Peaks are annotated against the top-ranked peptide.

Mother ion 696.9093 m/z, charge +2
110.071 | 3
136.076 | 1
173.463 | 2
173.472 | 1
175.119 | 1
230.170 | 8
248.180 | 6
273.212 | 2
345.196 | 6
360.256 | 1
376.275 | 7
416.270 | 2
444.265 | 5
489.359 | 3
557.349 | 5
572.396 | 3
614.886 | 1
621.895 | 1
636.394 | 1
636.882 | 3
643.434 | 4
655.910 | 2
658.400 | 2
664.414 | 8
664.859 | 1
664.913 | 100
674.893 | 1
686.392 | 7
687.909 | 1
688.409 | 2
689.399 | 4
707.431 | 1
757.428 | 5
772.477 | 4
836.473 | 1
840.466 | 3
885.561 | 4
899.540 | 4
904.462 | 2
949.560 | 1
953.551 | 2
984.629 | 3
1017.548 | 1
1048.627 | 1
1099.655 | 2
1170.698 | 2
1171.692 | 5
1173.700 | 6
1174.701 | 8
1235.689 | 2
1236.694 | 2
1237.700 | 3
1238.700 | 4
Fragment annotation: y_1 +K(+229.16) 376.275 | y_2 +I 489.359 | y_3 +M(+15.99) 636.394 | y_4 +A 707.431 | y_5 +E 836.473 | y_6 +L 949.560 | y_7 +V 1048.627 | b_1 +(+229.16)-D 345.196 | b_2 +V 444.265 | b_3 +L 557.349 | b_4 +E 686.392 | b_5 +A 757.428 | b_6 +M(+15.99) 904.462 | b_7 +I 1017.548 | y_3-CH4SO 572.396 | y_4-CH4SO 643.434 | y_5-CH4SO 772.477 | y_6-CH4SO 885.561 | y_7-CH4SO 984.629 | b_6-CH4SO 840.466 | b_7-CH4SO 953.551 | a_2 416.270 | a_4 658.400 | precursor-CH4SO 2+ 664.913 | precursor-H2O 2+ 687.909 | tag ion 230.170 | precursor-H2O 2+ iso1 688.409
Candidate peptides:
* (+229.16)-DVLEAM(+15.99)IK(+229.16) (high, 99%)
Elemental formula: C56[13C]8H111N11[15N]2O18S; Theoretical neutral mass: 1391.8100 Da; Intensity explained: 71%; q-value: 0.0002; Protein match: 2-methylcitrate dehydratase-like protein (CTHT_0013170, G0S1D1); Neutral mass: 1391.804 Da; Stretches of unproven order: none

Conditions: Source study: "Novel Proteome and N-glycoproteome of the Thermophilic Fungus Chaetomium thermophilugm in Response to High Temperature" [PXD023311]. The sample comes from Thermochaetoides thermophila. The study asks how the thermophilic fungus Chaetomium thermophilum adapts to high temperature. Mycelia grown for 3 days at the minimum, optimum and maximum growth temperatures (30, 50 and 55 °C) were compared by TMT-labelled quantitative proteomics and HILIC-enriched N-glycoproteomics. Experimental condition: strain: CGMCC 3.17990; material: mycelium; medium: CCM medium; time: 3 days growth; temperature: 30, 50 and 55 °C mixed in one TMT set; fraction: 15. Protease: trypsin. The measurements used Q Exactive Plus as the mass spectrometer and HCD for fragmentation.